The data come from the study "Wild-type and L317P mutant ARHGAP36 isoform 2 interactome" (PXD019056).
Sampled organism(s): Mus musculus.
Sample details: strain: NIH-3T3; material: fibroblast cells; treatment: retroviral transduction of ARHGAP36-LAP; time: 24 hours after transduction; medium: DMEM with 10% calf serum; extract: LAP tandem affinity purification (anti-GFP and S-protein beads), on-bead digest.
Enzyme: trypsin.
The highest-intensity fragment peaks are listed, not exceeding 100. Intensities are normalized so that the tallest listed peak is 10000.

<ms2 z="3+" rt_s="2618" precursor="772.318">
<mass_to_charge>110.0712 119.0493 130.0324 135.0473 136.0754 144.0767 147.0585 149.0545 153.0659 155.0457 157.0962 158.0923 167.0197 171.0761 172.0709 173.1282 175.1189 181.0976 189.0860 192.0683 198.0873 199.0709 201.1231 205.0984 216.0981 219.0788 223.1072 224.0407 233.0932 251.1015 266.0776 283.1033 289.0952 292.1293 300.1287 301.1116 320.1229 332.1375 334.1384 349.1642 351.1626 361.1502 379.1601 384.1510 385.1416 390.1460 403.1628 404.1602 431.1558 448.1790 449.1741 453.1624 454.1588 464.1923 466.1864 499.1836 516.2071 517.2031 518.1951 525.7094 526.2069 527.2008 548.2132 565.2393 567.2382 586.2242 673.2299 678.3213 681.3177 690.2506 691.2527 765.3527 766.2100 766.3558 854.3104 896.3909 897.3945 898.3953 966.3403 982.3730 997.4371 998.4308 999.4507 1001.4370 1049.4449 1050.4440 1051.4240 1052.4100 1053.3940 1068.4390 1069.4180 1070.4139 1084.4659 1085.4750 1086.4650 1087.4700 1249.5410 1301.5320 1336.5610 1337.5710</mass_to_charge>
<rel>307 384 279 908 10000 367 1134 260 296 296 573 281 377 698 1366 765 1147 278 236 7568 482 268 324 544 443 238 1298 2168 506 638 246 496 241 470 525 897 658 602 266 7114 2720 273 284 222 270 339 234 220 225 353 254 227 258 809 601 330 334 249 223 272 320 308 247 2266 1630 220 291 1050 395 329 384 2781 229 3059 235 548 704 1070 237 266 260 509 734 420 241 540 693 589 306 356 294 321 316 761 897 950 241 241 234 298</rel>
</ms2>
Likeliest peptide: NGQ[+0.9840]TNC[+71.0371]YQSYSTMSITDC[+71.0371]R
Confidence in the match: uncertain, 45%
Other candidates: NGQTN[+0.9840]C[+71.0371]YQSYSTMSITDC[+71.0371]R, uncertain, 45%; N[+0.9840]GQTNC[+71.0371]YQSYSTMSITDC[+71.0371]R, outside chance, 10%
Too few site-determining ions to place the modification firmly.
Species: Bos taurus | Observed mass: 2313.932 Da
Fragment matches, taking the likeliest candidate: y1 175.1189, y2 349.1642, y3 464.1923, y4 565.2393, y5 678.3213, y6 765.3527, y7 896.3909, y8 997.4371, y9 1084.4659, b2 172.0709, b3 301.1116, b5 516.2071, b6 690.2506, y1-NH3 158.0923, y2-NH3 332.1375, y4-NH3 548.2132, b2-NH3 155.0457, b3-H2O 283.1033, b4-H2O 384.1510, b4-NH3 385.1416, b5-NH3 499.1836, b6-NH3 673.2299, a2 144.0767, int ST-H2O 171.0761, int SI-CO 173.1282, int ST 189.0860, int TN-H2O 198.0873, int SI 201.1231, int TM-CO 205.0984, int TN 216.0981, int MS 219.0788, int SY-CO 223.1072, int TM 233.0932, int SY 251.1015, int NC[+71.0371] 289.0952, int YQ 292.1293, int YQS-H2O 361.1502, int YQS 379.1601, int TNC[+71.0371] 390.1460, Imm-Y 136.0754